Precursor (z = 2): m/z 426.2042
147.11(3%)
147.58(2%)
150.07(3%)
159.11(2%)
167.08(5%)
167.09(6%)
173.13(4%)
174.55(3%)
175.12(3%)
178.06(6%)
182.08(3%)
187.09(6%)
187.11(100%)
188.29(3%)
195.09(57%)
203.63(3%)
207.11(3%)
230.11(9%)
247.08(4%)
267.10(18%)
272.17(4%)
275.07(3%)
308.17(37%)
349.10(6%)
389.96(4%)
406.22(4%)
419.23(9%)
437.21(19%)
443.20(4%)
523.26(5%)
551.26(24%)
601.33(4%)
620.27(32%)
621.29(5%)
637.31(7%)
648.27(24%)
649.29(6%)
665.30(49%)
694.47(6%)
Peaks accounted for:
mz,ion
187.11,y2
195.09,b2
308.17,b3
437.21,b4
551.26,b5
665.30,b6
648.27,b6-NH3
167.09,a2
523.26,a5
637.31,a6
Rank 1: GHLENNPA 95%
PTMs: none | Calculated monoisotopic mass: 850.3933 Da | Mass error: +0.6 ppm | Explained intensity: 66% | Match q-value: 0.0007 | Termini: one end was not made by the enzyme | Stretches of unproven order: G1-H2, P7-A8

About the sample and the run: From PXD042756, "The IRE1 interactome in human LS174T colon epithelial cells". The sample was obtained from Homo sapiens. Proteins were digested with trypsin. The measurements were made on Q Exactive. Fragments with a clear isotope pattern were recalculated as singly charged ions.